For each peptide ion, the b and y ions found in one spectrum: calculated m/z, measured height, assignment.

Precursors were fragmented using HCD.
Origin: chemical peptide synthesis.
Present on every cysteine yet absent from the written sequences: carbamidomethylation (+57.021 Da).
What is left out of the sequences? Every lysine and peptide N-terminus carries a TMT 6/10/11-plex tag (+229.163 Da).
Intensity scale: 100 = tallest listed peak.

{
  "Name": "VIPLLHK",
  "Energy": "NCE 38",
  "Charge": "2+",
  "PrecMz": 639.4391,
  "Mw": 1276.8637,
  "peaks": [[329.239, 100, "b1"], [370.255, 2, "y4^2"], [376.276, 50, "y1"], [418.781, 12, "y5^2"], [442.323, 70, "b2"], [475.323, 4, "y6^2"], [513.335, 46, "y2"], [539.375, 2, "b3"], [626.419, 18, "y3"], [652.460, 13, "b4"], [739.503, 5, "y4"], [765.544, 13, "b5"], [836.556, 64, "y5"], [902.602, 4, "b6"], [949.640, 11, "y6"]]
}

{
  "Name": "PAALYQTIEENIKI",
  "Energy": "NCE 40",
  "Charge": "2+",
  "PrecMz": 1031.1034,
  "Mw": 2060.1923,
  "peaks": [[398.260, 27, "b2"], [469.297, 92, "b3"], [489.360, 100, "y2"], [582.381, 86, "b4"], [602.444, 38, "y3"], [716.487, 29, "y4"], [745.445, 52, "b5"], [845.529, 27, "y5"], [873.503, 29, "b6"], [974.551, 43, "b7"], [1087.656, 16, "y7"], [1188.704, 11, "y8"], [1216.677, 11, "b9"]]
}

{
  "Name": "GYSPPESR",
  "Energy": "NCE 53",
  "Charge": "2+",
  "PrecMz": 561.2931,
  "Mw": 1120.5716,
  "peaks": [[175.119, 60, "y1"], [262.151, 80, "y2"], [287.192, 47, "b1"], [450.255, 56, "b2"], [488.246, 8, "y4"], [537.287, 100, "b3"], [585.299, 17, "y5"], [672.331, 3, "y6"], [947.467, 2, "b7"]]
}

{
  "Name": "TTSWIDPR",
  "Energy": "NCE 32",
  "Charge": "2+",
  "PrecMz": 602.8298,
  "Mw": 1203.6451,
  "peaks": [[175.119, 7, "y1"], [272.172, 100, "y2"], [331.218, 3, "b1"], [432.266, 2, "b2"], [519.298, 4, "b3"], [705.377, 5, "b4"], [818.461, 3, "b5"], [933.488, 64, "b6"]]
}

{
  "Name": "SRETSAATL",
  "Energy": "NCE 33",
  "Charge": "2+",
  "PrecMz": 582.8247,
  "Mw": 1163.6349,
  "peaks": [[132.102, 10, "y1"], [233.150, 42, "y2"], [352.200, 4, "b4^2"], [395.716, 6, "b5^2"], [431.235, 17, "b6^2"], [466.754, 59, "b7^2"], [473.303, 2, "b2"], [517.277, 100, "b8^2"], [602.346, 4, "b3"], [790.426, 2, "b5"], [848.447, 2, "y8"], [861.463, 9, "b6"], [932.500, 27, "b7"], [1033.548, 4, "b8"]]
}

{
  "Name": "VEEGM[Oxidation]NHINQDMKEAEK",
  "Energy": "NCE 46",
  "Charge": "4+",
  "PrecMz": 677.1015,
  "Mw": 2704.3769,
  "peaks": [[329.239, 49, "b1"], [376.276, 61, "y1"], [458.281, 60, "b2"], [505.318, 22, "y2"], [521.745, 7, "b7^2"], [531.832, 8, "y5^2"], [576.355, 40, "y3"], [587.324, 57, "b3"], [597.352, 43, "y6^2"], [644.345, 100, "b4"], [654.865, 16, "y7^2"], [705.398, 31, "y4"], [718.895, 10, "y8^2"], [775.916, 35, "y9^2"], [791.381, 24, "b5"], [832.458, 13, "y10^2"], [905.424, 19, "b6"]]
}

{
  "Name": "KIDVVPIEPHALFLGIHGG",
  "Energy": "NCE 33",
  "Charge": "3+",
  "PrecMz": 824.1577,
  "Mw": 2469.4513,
  "peaks": [[270.120, 71, "y3"], [383.204, 6, "y4"], [408.273, 86, "b3^2"], [440.225, 12, "y5"], [457.807, 48, "b4^2"], [507.342, 100, "b5^2"], [555.868, 16, "b6^2"], [559.809, 12, "y11^2"], [587.428, 7, "b1"], [612.410, 20, "b7^2"], [676.931, 61, "b8^2"], [725.458, 15, "b9^2"], [729.399, 12, "y14^2"], [793.987, 27, "b10^2"], [815.539, 20, "b3"], [829.506, 18, "b11^2"], [884.499, 14, "y9"], [886.048, 22, "b12^2"], [914.608, 18, "b4"], [959.582, 8, "b13^2"], [1013.676, 40, "b5"], [1044.635, 21, "b15^2"], [1118.611, 21, "y11"], [1223.813, 8, "b7"], [1352.855, 18, "b8"], [1457.790, 14, "y14"]]
}

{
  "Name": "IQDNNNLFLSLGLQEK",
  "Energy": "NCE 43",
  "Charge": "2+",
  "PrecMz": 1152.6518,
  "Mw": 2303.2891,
  "peaks": [[343.254, 74, "b1"], [376.276, 80, "y1"], [471.313, 41, "b2"], [505.318, 36, "y2"], [586.340, 100, "b3"], [633.377, 32, "y3"], [700.383, 26, "b4"], [746.461, 11, "y4"], [803.482, 61, "y5"], [814.426, 34, "b5"], [916.567, 19, "y6"], [928.469, 79, "b6"], [1003.599, 27, "y7"], [1041.553, 33, "b7"], [1116.683, 14, "y8"], [1188.621, 30, "b8"]]
}

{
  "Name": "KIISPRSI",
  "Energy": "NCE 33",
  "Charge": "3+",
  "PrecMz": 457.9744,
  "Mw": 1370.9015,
  "peaks": [[132.102, 10, "y1"], [219.134, 23, "y2"], [294.218, 37, "b1^2"], [350.760, 42, "b2^2"], [407.302, 43, "b3^2"], [450.818, 100, "b4^2"], [472.288, 9, "y4"], [499.344, 4, "b5^2"], [559.320, 25, "y5"], [672.404, 27, "y6"], [785.488, 22, "y7"]]
}

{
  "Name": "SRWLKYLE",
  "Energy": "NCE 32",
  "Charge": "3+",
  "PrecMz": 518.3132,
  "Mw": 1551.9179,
  "peaks": [[148.060, 62, "y1"], [237.155, 100, "b2^2"], [261.145, 67, "y2"], [317.202, 5, "b1"], [330.195, 19, "b3^2"], [386.737, 14, "b4^2"], [424.208, 10, "y3"], [473.303, 14, "b2"], [565.366, 19, "b5^2"], [618.869, 10, "y7^2"], [646.898, 29, "b6^2"], [703.440, 14, "b7^2"], [772.467, 5, "b4"], [781.466, 38, "y4"], [894.550, 14, "y5"], [1080.629, 19, "y6"]]
}